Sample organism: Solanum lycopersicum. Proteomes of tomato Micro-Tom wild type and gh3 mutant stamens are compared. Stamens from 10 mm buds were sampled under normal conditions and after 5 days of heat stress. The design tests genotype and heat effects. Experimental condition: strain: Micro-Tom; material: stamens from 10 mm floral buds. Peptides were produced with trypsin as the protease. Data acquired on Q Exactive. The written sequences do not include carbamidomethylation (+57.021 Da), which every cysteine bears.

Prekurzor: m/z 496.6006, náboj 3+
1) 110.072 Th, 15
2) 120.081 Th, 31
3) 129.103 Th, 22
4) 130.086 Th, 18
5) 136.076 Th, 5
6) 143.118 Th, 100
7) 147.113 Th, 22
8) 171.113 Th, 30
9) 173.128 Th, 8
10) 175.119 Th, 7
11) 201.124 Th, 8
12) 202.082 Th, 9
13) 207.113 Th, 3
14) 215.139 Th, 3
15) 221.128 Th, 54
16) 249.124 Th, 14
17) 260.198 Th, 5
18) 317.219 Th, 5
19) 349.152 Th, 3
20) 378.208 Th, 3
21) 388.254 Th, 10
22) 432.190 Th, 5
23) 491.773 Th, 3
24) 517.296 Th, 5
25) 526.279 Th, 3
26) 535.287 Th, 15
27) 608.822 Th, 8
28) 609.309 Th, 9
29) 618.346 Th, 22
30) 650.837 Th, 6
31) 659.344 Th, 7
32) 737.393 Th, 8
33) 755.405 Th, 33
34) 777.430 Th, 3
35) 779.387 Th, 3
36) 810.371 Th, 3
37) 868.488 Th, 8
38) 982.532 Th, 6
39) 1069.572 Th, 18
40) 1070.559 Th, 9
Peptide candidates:
1. AVTFSNLHTEAGLK, probability 0.99
Calculated mass: 1486.7780 Da
Error: +1.3 ppm
Matched intensity: 91%
Cleavages seen: 12 of 13
From protein: Translation elongation factor EF1B beta/delta subunit guanine nucleotide exchange domain-containing protein (A0A3Q7JQE3)
Organism: Solanum lycopersicum
Precursor neutral mass: 1486.780 Da
Stretches of unproven order: A1-V2
Fragment annotation:
147.113,y1
260.198,y2
317.219,y3
388.254,y4
517.296,y5
618.346,y6
755.405,y7
378.208,y7++
868.488,y8
982.532,y9
491.773,y9++
1069.572,y10
535.287,y10++
608.822,y11++
659.344,y12++
171.113,b2
129.103,y1-H2O
130.086,y1-NH3
737.393,y7-H2O
526.279,y10-H2O++
650.837,y12-NH3++
143.118,a2
173.128,internal VT-CO
201.124,internal VT
202.082,internal SN
221.128,internal TF-CO
249.124,internal TF
349.152,internal FSN
110.072,H immonium
120.081,F immonium